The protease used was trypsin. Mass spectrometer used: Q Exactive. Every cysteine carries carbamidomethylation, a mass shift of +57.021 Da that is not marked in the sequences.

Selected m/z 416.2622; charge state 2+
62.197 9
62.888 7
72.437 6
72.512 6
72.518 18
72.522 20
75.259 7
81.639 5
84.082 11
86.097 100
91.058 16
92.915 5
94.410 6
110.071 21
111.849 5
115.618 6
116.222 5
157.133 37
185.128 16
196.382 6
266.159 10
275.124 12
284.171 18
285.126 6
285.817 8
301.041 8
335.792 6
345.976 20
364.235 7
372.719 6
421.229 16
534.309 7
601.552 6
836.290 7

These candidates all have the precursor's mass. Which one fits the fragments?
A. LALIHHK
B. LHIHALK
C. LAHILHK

Candidate A. b and y ions that find a matching peak: 4 for A, 1 for B and 2 for C.

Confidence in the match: secure
Fragment assignments:
* 284.17 = y2
* 421.23 = y3
* 534.31 = y4
* 185.13 = b2
* 266.16 = y2-H2O
* 157.13 = a2
* 275.12 = internal HH
* 364.24 = internal LIH
* 84.08 = K-NH3 immonium
* 86.10 = L/I immonium
* 110.07 = H immonium